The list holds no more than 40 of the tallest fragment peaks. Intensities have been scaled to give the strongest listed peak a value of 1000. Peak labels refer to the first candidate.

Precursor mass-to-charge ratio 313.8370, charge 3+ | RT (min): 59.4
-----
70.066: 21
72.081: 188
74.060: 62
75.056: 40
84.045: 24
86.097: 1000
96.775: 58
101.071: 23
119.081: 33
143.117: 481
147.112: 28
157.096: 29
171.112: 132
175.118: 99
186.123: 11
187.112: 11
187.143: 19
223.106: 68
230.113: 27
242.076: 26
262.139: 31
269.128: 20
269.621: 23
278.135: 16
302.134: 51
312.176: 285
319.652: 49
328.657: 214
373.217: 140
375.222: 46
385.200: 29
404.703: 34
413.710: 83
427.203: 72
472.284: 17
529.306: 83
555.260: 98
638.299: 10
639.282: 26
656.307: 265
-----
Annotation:
m/z 74.060: Imm-T
m/z 84.045: Imm-Q-NH3
m/z 86.097: Imm-L/I
m/z 101.071: Imm-Q
m/z 143.117: a2
m/z 171.112: b2
m/z 175.118: y1
m/z 230.113: TQ internal
m/z 269.128: y4-H2O²⁺
m/z 269.621: y4-NH3²⁺
m/z 278.135: y4²⁺
m/z 312.176: y2
m/z 319.652: y5-H2O²⁺
m/z 328.657: y5²⁺
m/z 385.200: y6²⁺
m/z 404.703: y7-H2O²⁺
m/z 413.710: y7²⁺
m/z 427.203: y3
m/z 555.260: y4
m/z 638.299: y5-H2O
m/z 639.282: y5-NH3
m/z 656.307: y5
Candidates, best first:
1) LGITQDHR [confident, 99%]
Molecular formula: C39H66N14O13 | Calculated monoisotopic mass: 938.4934 Da | Explained intensity: 77% | Observed mass: 938.489 Da | Order taken from the database: none

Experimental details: Proteins were digested with trypsin. MS/MS on Q Exactive, fragmentation by HCD.